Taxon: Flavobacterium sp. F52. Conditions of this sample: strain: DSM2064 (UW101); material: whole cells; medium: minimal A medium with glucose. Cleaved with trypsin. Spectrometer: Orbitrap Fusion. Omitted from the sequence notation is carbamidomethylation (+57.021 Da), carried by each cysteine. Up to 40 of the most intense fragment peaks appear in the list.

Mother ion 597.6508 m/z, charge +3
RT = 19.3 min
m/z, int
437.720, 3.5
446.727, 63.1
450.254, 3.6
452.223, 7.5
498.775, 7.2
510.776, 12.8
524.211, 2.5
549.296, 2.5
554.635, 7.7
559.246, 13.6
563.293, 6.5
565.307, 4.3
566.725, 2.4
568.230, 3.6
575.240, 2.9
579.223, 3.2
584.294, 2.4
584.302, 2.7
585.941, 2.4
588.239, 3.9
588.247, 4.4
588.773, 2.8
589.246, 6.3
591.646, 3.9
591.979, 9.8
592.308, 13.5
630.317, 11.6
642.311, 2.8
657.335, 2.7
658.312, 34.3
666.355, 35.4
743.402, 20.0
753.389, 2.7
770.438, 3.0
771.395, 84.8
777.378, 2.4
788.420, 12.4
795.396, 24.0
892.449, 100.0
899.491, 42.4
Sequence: ESRGEVLKPETINYR, 99%
Modified residues: none
Calculated monoisotopic mass: 1789.9323 Da
Precursor mass error: -0.9 ppm
Share of listed intensity explained: 89%
Interpreted peaks: y7-H2O 2+ 437.720 | y7 2+ 446.727 | b8 2+ 450.254 | y3 452.223 | b9 2+ 498.775 | y8 2+ 510.776 | y14 3+ 554.635 | b5 559.246 | b10 2+ 563.293 | y4 565.307 | p-H2O 3+ 591.646 | p-NH3 3+ 591.979 | p-NH3 3+ isotope 592.308 | a6 630.317 | b6 658.312 | y5 666.355 | a7 743.402 | b7-H2O 753.389 | b7 771.395 | y6 795.396 | y7 892.449 | b8 899.491